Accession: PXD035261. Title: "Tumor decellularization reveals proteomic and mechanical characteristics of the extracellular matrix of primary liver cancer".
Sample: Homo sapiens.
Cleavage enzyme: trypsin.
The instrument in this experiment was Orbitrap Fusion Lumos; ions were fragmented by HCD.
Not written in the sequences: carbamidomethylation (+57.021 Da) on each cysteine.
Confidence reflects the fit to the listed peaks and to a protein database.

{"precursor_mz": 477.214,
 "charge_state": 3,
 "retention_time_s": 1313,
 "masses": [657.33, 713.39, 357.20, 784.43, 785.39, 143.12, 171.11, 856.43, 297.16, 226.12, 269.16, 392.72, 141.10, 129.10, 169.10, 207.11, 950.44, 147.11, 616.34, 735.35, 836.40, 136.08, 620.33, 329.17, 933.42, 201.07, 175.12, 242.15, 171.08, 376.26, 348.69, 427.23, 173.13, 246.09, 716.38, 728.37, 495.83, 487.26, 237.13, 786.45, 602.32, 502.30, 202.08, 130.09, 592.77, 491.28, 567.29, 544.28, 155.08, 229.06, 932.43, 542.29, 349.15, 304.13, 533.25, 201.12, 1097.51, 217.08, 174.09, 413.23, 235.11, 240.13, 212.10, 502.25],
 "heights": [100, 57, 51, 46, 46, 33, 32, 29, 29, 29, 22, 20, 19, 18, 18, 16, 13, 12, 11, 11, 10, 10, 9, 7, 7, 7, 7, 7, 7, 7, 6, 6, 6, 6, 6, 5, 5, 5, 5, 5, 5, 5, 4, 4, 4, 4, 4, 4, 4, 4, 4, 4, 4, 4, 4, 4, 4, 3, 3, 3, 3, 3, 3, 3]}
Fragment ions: {"147.11": "y1 +K", "376.26": "y3 +TK", "491.28": "y4 +D", "620.33": "y5 +E", "735.35": "y6 +D", "836.40": "y7 +T", "950.44": "y8 +N", "1097.51": "y9 +F", "592.77": "y10(2+) +S", "246.09": "b2 +MN", "129.10": "y1-18", "130.09": "y1-17", "602.32": "y5-18", "932.43": "y8-18", "933.42": "y8-17", "229.06": "b2-17"}
Possible peptides:
#1 MNSFNTDEDTKK	0.90
Modified residues: none | Matched intensity: 15% | Bond coverage: 9 of 11 | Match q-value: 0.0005 | Taxon: Homo sapiens | Precursor neutral mass: 1428.620 Da | Cleavage: one end was not made by the enzyme